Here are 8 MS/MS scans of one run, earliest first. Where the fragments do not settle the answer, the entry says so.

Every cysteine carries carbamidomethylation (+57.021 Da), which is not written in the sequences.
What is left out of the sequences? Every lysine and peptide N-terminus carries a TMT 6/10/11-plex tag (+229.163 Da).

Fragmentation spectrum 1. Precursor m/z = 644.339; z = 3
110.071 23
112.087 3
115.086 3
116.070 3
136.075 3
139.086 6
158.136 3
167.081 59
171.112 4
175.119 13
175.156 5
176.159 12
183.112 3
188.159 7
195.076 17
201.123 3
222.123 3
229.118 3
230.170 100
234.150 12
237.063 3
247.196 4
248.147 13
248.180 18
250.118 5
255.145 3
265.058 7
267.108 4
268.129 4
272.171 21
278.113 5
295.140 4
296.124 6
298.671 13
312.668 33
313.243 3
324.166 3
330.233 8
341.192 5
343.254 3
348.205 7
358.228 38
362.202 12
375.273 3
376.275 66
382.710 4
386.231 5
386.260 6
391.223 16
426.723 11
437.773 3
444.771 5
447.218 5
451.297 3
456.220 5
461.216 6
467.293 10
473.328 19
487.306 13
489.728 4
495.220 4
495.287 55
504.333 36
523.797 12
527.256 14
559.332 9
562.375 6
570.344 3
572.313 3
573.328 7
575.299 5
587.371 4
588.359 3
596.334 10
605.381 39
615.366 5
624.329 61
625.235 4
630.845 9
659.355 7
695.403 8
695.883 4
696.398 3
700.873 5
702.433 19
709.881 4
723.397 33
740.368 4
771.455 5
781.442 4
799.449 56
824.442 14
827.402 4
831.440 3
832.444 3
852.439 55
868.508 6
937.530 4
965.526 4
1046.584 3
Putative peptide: QHEVEIPS(ph)PTQK
Estimated probability: 99%
Runners-up: none close
Peak identities: 110.071 is Imm-H | 201.123 is internal EV-CO | 229.118 is internal EV | 230.170 is tag ion | 237.063 is internal PS(ph)-CO | 248.147 is b2++ | 265.058 is internal PS(ph) | 267.108 is internal HE | 312.668 is b3++ | 330.233 is a1 | 358.228 is b1 | 362.202 is b4++ | 376.275 is y1 | 386.231 is y5-H3PO4++ | 426.723 is b5++ | 467.293 is a2 | 487.306 is y2-NH3 | 495.220 is internal HEVE | 495.287 is b2 | 504.333 is y2 | 587.371 is y3-H2O | 588.359 is y3-NH3 | 596.334 is a3 | 605.381 is y3 | 624.329 is b3 | 695.403 is a4 | 702.433 is y4 | 723.397 is b4 | 771.455 is y5-H3PO4 | 824.442 is a5 | 852.439 is b5 | 868.508 is y6-H3PO4 | 937.530 is a6 | 965.526 is b6

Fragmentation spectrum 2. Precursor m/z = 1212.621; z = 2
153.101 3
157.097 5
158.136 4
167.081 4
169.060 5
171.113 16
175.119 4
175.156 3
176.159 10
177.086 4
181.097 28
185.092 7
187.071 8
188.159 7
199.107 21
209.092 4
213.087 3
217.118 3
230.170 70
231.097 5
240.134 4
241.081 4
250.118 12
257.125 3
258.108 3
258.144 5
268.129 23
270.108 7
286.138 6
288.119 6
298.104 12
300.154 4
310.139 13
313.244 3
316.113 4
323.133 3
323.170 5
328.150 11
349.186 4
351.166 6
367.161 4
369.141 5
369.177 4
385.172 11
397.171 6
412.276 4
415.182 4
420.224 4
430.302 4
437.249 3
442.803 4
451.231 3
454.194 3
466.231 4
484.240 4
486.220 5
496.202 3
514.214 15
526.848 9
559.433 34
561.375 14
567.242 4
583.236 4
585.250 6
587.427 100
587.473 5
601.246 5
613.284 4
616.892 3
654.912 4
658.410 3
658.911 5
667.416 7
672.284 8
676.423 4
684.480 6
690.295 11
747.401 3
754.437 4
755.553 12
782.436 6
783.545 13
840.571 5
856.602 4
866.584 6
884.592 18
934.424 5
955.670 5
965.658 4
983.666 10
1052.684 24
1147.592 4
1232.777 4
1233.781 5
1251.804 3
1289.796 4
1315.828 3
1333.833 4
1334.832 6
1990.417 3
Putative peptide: KPVTVS(ph)PTTPTSPTEGEAS
Estimated probability: 85%
Runners-up: KPVTVSPTT(ph)PTSPTEGEAS, 5%
The site of the modification is ambiguous.
Peak identities, taking the likeliest candidate: 177.086 is y2 | 230.170 is tag ion | 258.108 is internal GEA | 268.129 is internal PTS-H2O | 286.138 is internal PTS | 288.119 is y3-H2O | 298.104 is internal EGE-H2O | 300.154 is internal PTT | 310.139 is internal PTE-H2O | 316.113 is internal EGE | 328.150 is internal PTE | 385.172 is internal PTEG | 415.182 is internal SPTE | 484.240 is internal PTSPT | 514.214 is internal PTEGE | 559.433 is a1 | 585.250 is internal PTEGEA | 587.427 is b1 | 613.284 is internal PTSPTE | 672.284 is y7-H2O | 676.423 is b9-H3PO4++ | 684.480 is b2 | 690.295 is y7 | 755.553 is a3 | 783.545 is b3 | 856.602 is a4 | 866.584 is b4-H2O | 884.592 is b4 | 955.670 is a5 | 965.658 is b5-H2O | 983.666 is b5 | 1052.684 is b6-H3PO4

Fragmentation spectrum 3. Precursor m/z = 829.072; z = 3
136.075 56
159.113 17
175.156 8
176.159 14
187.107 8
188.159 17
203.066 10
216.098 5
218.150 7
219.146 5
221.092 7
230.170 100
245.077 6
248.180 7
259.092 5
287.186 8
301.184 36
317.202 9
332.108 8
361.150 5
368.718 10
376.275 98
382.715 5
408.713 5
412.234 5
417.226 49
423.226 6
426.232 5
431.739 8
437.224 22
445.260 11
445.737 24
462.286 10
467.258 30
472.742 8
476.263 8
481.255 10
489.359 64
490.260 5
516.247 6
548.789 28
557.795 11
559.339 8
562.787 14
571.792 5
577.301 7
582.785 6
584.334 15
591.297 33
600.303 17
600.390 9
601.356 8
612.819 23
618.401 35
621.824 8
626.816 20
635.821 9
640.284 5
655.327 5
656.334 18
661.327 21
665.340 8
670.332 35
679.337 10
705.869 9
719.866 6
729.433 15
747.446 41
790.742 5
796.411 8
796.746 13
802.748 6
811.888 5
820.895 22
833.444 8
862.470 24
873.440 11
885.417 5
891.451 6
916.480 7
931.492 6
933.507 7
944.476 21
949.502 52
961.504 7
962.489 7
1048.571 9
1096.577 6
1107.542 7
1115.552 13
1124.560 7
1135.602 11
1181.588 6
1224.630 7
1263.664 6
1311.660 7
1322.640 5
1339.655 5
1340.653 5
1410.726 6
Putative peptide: SQRYS(ph)GAYGASVSDEELK
Estimated probability: 99%
Runners-up: none close
Peak identities: 136.075 is Imm-Y | 159.113 is internal SV-CO | 187.107 is internal SV | 203.066 is internal SD | 216.098 is internal GAS | 221.092 is internal YG | 230.170 is tag ion | 245.077 is internal DE | 259.092 is internal EE | 301.184 is b3++ | 317.202 is b1 | 332.108 is internal SDE | 376.275 is y1 | 382.715 is b4++ | 417.226 is b5-H3PO4++ | 423.226 is y5-NH3++ | 431.739 is y5++ | 445.260 is b2 | 445.737 is b6-H3PO4++ | 481.255 is b7-H3PO4++ | 489.359 is y2 | 562.787 is b8-H3PO4++ | 584.334 is b3-NH3 | 591.297 is b9-H3PO4++ | 600.390 is y3-H2O | 601.356 is b3 | 618.401 is y3 | 626.816 is b10-H3PO4++ | 640.284 is b9++ | 670.332 is b11-H3PO4++ | 719.866 is b12-H3PO4++ | 729.433 is y4-H2O | 747.446 is y4 | 796.411 is precursor-H3PO4+++ | 796.746 is precursor-H3PO4+++ isotope | 820.895 is b14-H3PO4++ | 833.444 is b5-H3PO4 | 862.470 is y5 | 885.417 is b15-H3PO4++ | 931.492 is y6-H2O | 949.502 is y6 | 961.504 is b7-H3PO4 | 1048.571 is y7 | 1124.560 is b8-H3PO4 | 1135.602 is y8 | 1181.588 is b9-H3PO4 | 1263.664 is y10 | 1339.655 is b11-H3PO4 | 1340.653 is b11-H3PO4 isotope

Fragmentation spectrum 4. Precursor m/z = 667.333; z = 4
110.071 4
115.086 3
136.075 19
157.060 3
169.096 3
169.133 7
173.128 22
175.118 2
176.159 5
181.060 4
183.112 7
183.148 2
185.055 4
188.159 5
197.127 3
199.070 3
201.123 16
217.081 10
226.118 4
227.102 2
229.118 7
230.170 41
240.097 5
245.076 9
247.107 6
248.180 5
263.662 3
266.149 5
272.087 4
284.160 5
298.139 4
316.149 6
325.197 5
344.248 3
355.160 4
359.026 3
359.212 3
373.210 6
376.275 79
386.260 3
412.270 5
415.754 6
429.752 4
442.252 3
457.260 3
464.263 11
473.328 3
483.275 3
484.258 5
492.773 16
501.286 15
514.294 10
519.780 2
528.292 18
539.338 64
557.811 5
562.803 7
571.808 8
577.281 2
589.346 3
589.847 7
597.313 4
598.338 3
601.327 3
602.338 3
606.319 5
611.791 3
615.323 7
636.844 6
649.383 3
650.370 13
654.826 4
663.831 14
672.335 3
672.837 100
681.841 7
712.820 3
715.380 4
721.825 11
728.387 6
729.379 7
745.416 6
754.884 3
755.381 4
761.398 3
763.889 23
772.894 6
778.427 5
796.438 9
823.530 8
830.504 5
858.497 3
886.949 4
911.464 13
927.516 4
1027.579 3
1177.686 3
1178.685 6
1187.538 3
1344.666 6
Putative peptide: RTGSNIS(ph)GASSDISLDEQYK
Estimated probability: 99%
Runners-up: none close
Peak identities: 136.075 is Imm-Y | 173.128 is internal IS-CO | 183.112 is internal IS-H2O | 201.123 is internal IS | 217.081 is internal DE-CO | 229.118 is internal DI | 230.170 is tag ion | 245.076 is internal DE | 298.139 is internal SDI-H2O | 316.149 is internal SDI | 373.210 is b5++ | 376.275 is y1 | 429.752 is b6++ | 464.263 is b7-H3PO4++ | 492.773 is b8-H3PO4++ | 528.292 is b9-H3PO4++ | 539.338 is y2 | 571.808 is b10-H3PO4++ | 577.281 is b9++ | 611.791 is b10-H2O++ | 615.323 is b11-H3PO4++ | 649.383 is y3-H2O | 650.370 is y3-NH3 | 672.837 is b12-H3PO4++ | 712.820 is b12-H2O++ | 721.825 is b12++ | 728.387 is b5-NH3 | 729.379 is b13-H3PO4++ | 745.416 is b5 | 772.894 is b14-H3PO4++ | 778.427 is y4-H2O | 796.438 is y4 | 830.504 is a6 | 858.497 is b6 | 886.949 is b16-H3PO4++ | 911.464 is y5 | 927.516 is b7-H3PO4 | 1344.666 is b12-H3PO4

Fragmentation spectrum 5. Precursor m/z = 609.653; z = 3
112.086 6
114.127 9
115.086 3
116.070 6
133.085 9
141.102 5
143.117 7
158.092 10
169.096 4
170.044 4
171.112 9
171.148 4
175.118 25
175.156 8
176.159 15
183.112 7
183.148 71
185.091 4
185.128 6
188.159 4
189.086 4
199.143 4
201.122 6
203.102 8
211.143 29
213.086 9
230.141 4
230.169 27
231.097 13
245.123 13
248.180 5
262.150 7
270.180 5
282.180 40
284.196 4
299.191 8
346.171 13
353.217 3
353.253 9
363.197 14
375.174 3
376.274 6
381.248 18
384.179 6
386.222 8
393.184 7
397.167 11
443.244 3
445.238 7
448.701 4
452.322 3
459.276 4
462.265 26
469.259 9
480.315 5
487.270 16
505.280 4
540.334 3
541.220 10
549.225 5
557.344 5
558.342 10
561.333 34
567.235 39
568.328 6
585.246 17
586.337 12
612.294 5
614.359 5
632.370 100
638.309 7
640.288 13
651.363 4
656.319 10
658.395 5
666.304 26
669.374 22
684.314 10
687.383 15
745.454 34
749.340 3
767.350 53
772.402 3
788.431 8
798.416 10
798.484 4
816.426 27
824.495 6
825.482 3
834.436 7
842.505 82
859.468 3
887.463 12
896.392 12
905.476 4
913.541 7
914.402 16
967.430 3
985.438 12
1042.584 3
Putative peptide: S(ph)STVTEAPIAVVTSR
Estimated probability: 95%
Runners-up: none close
Peak identities: 112.086 is Imm-R-NH3 | 141.102 is internal AP-CO | 143.117 is internal AV-CO | 158.092 is y1-NH3 | 169.096 is internal AP | 171.112 is internal AV | 171.148 is internal VV-CO | 175.118 is y1 | 183.112 is internal TV-H2O | 183.148 is internal PI-CO | 185.128 is internal IA | 189.086 is internal ST | 199.143 is internal VV | 201.122 is internal TV | 203.102 is internal TE-CO | 211.143 is internal PI | 213.086 is internal TE-H2O | 230.169 is tag ion | 231.097 is internal TE | 245.123 is y2-NH3 | 262.150 is y2 | 270.180 is internal AVV | 282.180 is internal API | 284.196 is internal IAV | 346.171 is y3-NH3 | 353.217 is internal APIA | 363.197 is y3 | 381.248 is internal PIAV | 386.222 is b2-H3PO4 | 397.167 is b1 | 445.238 is y4-NH3 | 462.265 is y4 | 480.315 is internal PIAVV | 487.270 is b3-H3PO4 | 561.333 is y5 | 567.235 is b3-H2O | 585.246 is b3 | 586.337 is b4-H3PO4 | 614.359 is y6-H2O | 632.370 is y6 | 656.319 is a4 | 666.304 is b4-H2O | 684.314 is b4 | 687.383 is b5-H3PO4 | 745.454 is y7 | 767.350 is b5-H2O | 816.426 is b6-H3PO4 | 824.495 is y8-H2O | 825.482 is y8-NH3 | 842.505 is y8 | 887.463 is b7-H3PO4 | 896.392 is b6-H2O | 913.541 is y9 | 914.402 is b6 | 967.430 is b7-H2O | 985.438 is b7 | 1042.584 is y10

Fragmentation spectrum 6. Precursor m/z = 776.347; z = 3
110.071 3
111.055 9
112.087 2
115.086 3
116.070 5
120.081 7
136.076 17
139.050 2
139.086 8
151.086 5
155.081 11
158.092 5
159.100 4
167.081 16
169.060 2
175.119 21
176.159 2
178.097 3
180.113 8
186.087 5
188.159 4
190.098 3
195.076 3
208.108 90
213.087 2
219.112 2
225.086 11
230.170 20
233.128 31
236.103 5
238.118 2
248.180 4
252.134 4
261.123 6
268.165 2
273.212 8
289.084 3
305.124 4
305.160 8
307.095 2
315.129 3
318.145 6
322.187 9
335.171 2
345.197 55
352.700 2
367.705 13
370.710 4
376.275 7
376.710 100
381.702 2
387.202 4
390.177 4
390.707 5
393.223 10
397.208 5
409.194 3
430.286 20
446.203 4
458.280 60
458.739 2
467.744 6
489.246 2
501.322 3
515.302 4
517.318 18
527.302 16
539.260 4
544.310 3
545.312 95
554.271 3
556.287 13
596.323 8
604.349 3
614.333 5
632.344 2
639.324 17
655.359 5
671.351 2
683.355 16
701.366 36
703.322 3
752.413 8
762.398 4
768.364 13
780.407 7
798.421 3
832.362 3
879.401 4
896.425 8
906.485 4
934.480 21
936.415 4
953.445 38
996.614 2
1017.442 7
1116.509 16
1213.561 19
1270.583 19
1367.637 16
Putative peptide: DLSSS(ph)PPGPYGQEM(ox)YAFR
Estimated probability: 85%
Runners-up: DLSSSPPGPY(ph)GQEM(ox)YAFR, 10%
The site of the modification is ambiguous.
Peak identities, taking the likeliest candidate: 112.087 is Imm-R-NH3 | 120.081 is Imm-F | 136.076 is Imm-Y | 158.092 is y1-NH3 | 175.119 is y1 | 230.170 is tag ion | 252.134 is internal PPG | 305.160 is y2-NH3 | 315.129 is internal GQE | 318.145 is internal GPY | 322.187 is y2 | 345.197 is b1 | 393.223 is y3 | 430.286 is a2 | 446.203 is internal PYGQ | 458.280 is b2 | 517.318 is a3 | 527.302 is b3-H2O | 539.260 is y4-NH3 | 545.312 is b3 | 556.287 is y4 | 604.349 is a4 | 614.333 is b4-H2O | 632.344 is b4 | 639.324 is y5-CH4SO | 701.366 is b5-H3PO4 | 703.322 is y5 | 768.364 is y6-CH4SO | 798.421 is b6-H3PO4 | 832.362 is y6 | 896.425 is y7-CH4SO | 953.445 is y8-CH4SO | 1017.442 is y8 | 1116.509 is y9-CH4SO | 1213.561 is y10-CH4SO | 1270.583 is y11-CH4SO | 1367.637 is y12-CH4SO

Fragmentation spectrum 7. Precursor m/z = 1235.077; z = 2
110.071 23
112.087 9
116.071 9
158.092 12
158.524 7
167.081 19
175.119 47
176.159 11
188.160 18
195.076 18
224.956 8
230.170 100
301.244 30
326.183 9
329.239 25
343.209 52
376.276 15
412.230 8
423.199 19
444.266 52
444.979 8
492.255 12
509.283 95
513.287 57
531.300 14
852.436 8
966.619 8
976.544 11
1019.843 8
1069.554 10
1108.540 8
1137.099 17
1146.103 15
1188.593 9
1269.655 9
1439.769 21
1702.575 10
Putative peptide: VDS(ph)PSHGLVTSSLCIPS(ph)PAR
Estimated probability: 65%
Runners-up: VDSPS(ph)HGLVTSSLCIPS(ph)PAR, 30%
The site of the modification is ambiguous.
Peak identities, taking the likeliest candidate: 110.071 is Imm-H | 112.087 is Imm-R-NH3 | 158.092 is y1-NH3 | 175.119 is y1 | 230.170 is tag ion | 301.244 is a1 | 326.183 is y3-NH3 | 329.239 is b1 | 343.209 is y3 | 412.230 is y4-H3PO4 | 444.266 is b2 | 492.255 is internal PSHGL | 509.283 is y5-H3PO4 | 513.287 is b3-H3PO4 | 1069.554 is y10-H3PO4 | 1269.655 is y12-H3PO4 | 1439.769 is y14-H3PO4

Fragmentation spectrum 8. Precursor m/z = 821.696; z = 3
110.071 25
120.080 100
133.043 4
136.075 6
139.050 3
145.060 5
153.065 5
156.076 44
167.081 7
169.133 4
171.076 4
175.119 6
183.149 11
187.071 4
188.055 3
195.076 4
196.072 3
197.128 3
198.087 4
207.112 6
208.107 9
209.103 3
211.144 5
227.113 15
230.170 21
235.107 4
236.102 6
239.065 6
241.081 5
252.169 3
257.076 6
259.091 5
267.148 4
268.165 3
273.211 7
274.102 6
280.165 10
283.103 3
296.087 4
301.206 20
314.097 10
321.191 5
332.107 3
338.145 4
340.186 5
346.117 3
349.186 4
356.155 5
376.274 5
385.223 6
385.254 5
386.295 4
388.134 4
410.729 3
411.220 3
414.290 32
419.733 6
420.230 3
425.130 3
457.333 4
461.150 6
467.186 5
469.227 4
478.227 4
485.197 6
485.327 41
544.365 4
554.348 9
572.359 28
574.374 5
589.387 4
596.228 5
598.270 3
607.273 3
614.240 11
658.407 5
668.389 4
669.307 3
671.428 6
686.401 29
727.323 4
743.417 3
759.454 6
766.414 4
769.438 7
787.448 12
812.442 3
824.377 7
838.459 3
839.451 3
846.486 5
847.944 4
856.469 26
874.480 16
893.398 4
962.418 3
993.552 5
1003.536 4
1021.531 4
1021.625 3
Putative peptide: ALASNTSFFSGCS(ph)PIEEEAH
Estimated probability: 80%
Runners-up: ALASNTSFFS(ph)GCSPIEEEAH, 15%
The site of the modification is ambiguous.
Peak identities, taking the likeliest candidate: 110.071 is Imm-H | 120.080 is Imm-F | 133.043 is Imm-C(cam) | 145.060 is internal SG | 156.076 is y1 | 183.149 is internal PI-CO | 207.112 is internal SF-CO | 209.103 is y2-H2O | 211.144 is internal PI | 227.113 is y2 | 230.170 is tag ion | 235.107 is internal SF | 241.081 is internal EE-H2O | 259.091 is internal EE | 273.211 is a1 | 301.206 is b1 | 338.145 is y3-H2O | 340.186 is internal PIE | 356.155 is y3 | 386.295 is a2 | 388.134 is internal EEE | 414.290 is b2 | 457.333 is a3 | 467.186 is y4-H2O | 469.227 is internal PIEE | 485.197 is y4 | 485.327 is b3 | 544.365 is a4 | 554.348 is b4-H2O | 572.359 is b4 | 596.228 is y5-H2O | 598.270 is internal PIEEE | 614.240 is y5 | 658.407 is a5 | 668.389 is b5-H2O | 669.307 is internal PIEEEA | 686.401 is b5 | 727.323 is y6 | 759.454 is a6 | 769.438 is b6-H2O | 787.448 is b6 | 824.377 is y7 | 846.486 is a7 | 856.469 is b7-H2O | 874.480 is b7 | 893.398 is y8-H3PO4 | 1003.536 is b8-H2O

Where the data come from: The sample comes from Homo sapiens. Recorded for this sample: strain: KKU-100; material: biliary tract cancer cells; extract: IMAC phosphopeptide enrichment. Enzyme used for proteolysis: trypsin. The instrument in this experiment was Q Exactive.